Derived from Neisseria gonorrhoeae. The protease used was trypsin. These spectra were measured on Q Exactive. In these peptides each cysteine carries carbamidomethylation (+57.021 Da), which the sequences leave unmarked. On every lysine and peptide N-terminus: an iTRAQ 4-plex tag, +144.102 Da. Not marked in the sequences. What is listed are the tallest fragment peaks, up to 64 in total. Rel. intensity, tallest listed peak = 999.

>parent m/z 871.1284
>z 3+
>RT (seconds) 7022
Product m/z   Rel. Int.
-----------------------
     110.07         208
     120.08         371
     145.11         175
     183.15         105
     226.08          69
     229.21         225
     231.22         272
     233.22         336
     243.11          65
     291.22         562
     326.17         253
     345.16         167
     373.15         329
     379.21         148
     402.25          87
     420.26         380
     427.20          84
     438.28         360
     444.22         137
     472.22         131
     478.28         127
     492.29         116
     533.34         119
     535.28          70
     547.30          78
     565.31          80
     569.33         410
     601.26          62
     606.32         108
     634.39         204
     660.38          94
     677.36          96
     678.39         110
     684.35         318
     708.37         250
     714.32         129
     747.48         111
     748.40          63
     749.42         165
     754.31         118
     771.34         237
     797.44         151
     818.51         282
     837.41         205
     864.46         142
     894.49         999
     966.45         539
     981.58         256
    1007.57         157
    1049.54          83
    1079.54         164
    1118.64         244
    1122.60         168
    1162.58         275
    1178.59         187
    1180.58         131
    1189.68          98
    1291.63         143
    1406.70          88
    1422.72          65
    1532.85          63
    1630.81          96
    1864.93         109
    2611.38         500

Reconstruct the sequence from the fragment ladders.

The neutral mass of the precursor (m/z 871.1284, 3+) is 2610.363 Da.

The y series is read from the C-terminus and starts from water plus a proton (19.018):
y1 291.22: +272.20 = K(+144.10)
y2 420.26: +129.04 = E
y3 533.34: +113.08 = L/I
y4 634.39: +101.05 = T
y5 747.48: +113.09 = L/I
y6 818.51: +71.03 = A
y7 981.58: +163.07 = Y
y8 1118.64: +137.06 = H
y9 1189.68: +71.04 = A
y ion 1532.85: +343.17 = unidentified residues
Step from the final y ion to the whole peptide (MH+): 1078.52 = unidentified residues

b series, N-terminal residue first, counted from a proton (1.007):
b2 379.21: +378.20 = a gap that may be A + Y, or F + S, or H + P, after taking off the terminal +144.10 (this step gives no order)
b3 492.29: +113.08 = L/I
b5 708.37: +216.08 = a gap that may be D + T, or E + S (this step gives no order)
b6 837.41: +129.04 = E
b7 966.45: +129.04 = E
b8 1079.54: +113.09 = L/I
b9 1180.58: +101.04 = T
b11 1422.72: +242.14 = a gap that may be E + L/I (this step gives no order)
b13 1630.81: +208.09 = a gap that may be A + H (this step gives no order)
b15 1864.93: +234.12 = a gap that may be A + Y, or F + S, or H + P (this step gives no order)

Sequence with mass gaps: [gap 378.20]L[gap 216.08]EELT[gap 242.14]AHYALTLEK. Any L could be I.

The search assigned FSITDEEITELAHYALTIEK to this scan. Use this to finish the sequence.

Gap 378.20 -> [iTRAQ4plex]-FS (378.203)
Gap 216.08 -> TD (216.075)
Gap 242.14 -> EL (242.127)
The whole peptide comes to 2610.367 Da, against 2610.363 measured.

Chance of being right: 0.99
Peak annotations: 110.07 is immonium H | 120.08 is immonium F | 145.11 is cleaved tag | 291.22 is y1 | 379.21 is b2 | 402.25 is y2-H2O | 420.26 is y2 | 492.29 is b3 | 533.34 is y3 | 634.39 is y4 | 708.37 is b5 | 747.48 is y5 | 818.51 is y6 | 837.41 is b6 | 966.45 is b7 | 981.58 is y7 | 1079.54 is b8 | 1118.64 is y8 | 1162.58 is b9-H2O | 1180.58 is b9 | 1189.68 is y9 | 1291.63 is b10-H2O | 1422.72 is b11 | 1532.85 is y12 | 1630.81 is b13 | 1864.93 is b15 | 2611.38 is parent